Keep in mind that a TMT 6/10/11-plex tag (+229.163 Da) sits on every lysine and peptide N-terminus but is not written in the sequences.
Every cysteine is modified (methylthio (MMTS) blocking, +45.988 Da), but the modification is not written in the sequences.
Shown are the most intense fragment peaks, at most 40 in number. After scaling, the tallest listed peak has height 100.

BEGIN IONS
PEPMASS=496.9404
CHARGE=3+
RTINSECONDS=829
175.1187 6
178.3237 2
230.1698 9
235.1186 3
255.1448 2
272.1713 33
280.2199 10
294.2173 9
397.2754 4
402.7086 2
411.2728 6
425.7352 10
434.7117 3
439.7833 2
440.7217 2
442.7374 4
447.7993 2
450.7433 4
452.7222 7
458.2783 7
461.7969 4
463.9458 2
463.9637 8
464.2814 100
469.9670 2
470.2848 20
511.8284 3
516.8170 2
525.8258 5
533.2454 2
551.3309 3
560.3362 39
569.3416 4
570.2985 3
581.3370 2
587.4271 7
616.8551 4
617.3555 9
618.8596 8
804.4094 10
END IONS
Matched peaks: y1 = 175.1187 | y2 = 272.1713 | b1 = 587.4271 | b1^2+ = 294.2173 | b3^2+ = 411.2728 | b4^2+ = 461.7969 | b5^2+ = 525.8258 | y2-17 = 255.1448 | y5-98 = 570.2985 | y7-98 = 804.4094 | y7-98^2+ = 402.7086 | b5-18^2+ = 516.8170 | b6-98^2+ = 560.3362 | precursor-98^3+ = 464.2814 | internal-PH = 235.1186 | whole tag = 230.1698
Proposed peptide: KPHTQS[Phospho]PR (99%)
Elemental formula: C56[13C]8H108N17[15N]2O19P
Explained intensity: 66%
Protein match: Pre-B-cell leukemia transcription factor-interacting protein 1 (Pbxip1, Q3TVI8)
Organism: Mus musculus
Measured neutral mass: 1487.799 Da
Order not fixed by the main ion series: P2-H3

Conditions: This sample is of Mus musculus origin. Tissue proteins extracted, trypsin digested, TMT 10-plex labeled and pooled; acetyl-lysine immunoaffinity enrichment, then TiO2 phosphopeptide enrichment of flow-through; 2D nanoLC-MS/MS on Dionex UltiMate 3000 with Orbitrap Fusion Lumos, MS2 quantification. Experimental condition: strain: C57BL/6J; material: quadriceps muscle; extract: TiO2 phosphopeptide enrichment (acetyl-lysine flow-through); sex: female; mixed groups: young, aged, aged + Corylin, pooled reference. The protease here was trypsin. Instrument: Orbitrap Fusion Lumos.